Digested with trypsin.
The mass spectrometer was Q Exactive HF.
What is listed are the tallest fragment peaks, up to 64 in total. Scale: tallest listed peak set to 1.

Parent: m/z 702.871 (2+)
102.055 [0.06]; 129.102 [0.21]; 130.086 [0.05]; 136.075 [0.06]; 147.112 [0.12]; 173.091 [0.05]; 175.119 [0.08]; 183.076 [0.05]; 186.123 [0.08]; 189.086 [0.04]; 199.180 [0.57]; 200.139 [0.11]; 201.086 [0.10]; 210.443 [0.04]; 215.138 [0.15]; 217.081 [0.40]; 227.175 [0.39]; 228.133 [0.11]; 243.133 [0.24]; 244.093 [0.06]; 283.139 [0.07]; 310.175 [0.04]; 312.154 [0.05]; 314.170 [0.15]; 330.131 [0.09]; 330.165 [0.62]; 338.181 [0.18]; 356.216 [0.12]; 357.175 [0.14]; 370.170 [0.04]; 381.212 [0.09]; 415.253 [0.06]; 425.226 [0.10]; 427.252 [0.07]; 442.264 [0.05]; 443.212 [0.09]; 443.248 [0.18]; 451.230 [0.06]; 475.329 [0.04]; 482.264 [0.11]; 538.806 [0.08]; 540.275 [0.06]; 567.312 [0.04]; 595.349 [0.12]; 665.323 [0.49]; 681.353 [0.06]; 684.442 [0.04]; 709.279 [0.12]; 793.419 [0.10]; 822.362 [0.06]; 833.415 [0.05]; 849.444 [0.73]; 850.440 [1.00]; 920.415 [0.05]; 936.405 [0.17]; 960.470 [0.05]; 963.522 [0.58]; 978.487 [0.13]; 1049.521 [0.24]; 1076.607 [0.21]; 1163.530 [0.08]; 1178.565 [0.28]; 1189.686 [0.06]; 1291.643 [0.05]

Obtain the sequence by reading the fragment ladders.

The precursor ion at m/z 702.871 carries charge 2+, so its neutral mass is 1403.727 Da.

y ions read from the C-terminal end; the starting point is water plus a proton (19.018):
y1 147.112: +128.094 = K
y2 310.175: +163.063 = Y
y3 381.212: +71.037 = A
y5 567.312: +186.100 = a gap that could be S + V
y6 681.353: +114.041 = N
y8 849.444: +168.091 = a gap that could be A + P
y9 978.487: +129.043 = E
y10 1049.521: +71.034 = A
y11 1178.565: +129.044 = E
y12 1291.643: +113.078 = L/I
Mass difference, last y ion to MH+: 113.09 = L/I

b series, read from the N-terminus, beginning at a proton (1.007):
b2 227.175: +226.168 = tentatively L/I + L/I
b3 356.216: +129.041 = E
b4 427.252: +71.036 = A

These steps get as far as LLEAE{168.091}N{186.100}AYK, leaving the gaps open. Read L as L or I.

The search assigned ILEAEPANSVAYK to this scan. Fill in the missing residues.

Gap 168.091 -> PA (168.090)
Gap 186.100 -> SV (186.100)
Total: 1403.730 Da calculated, 1403.727 Da from the precursor.

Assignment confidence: very high, 99%
Annotation: 102.06 is imm(E), 129.10 is y1-H2O, 130.09 is y1-NH3, 136.08 is imm(Y), 147.11 is y1, 199.18 is a2, 227.18 is b2, 283.14 is int(PAN), 310.18 is y2, 314.17 is int(LEA), 330.13 is int(EAE), 356.22 is b3, 370.17 is int(PANS), 381.21 is y3, 425.23 is y8^2, 427.25 is b4, 443.21 is int(LEAE), 540.28 is int(PANSVA), 567.31 is y5, 681.35 is y6, 849.44 is y8, 960.47 is y9-H2O, 978.49 is y9, 1049.52 is y10, 1178.57 is y11, 1291.64 is y12
Likely co-fragmented peptide: SELLLGKPTEYR (2+), giving 175.12 is y1, 217.08 is b2, 330.17 is b3, 338.18 is y2, 443.25 is b4, 665.32 is y5, 793.42 is y6, 850.44 is y7, 963.52 is y8, 1076.61 is y9, 1189.69 is y10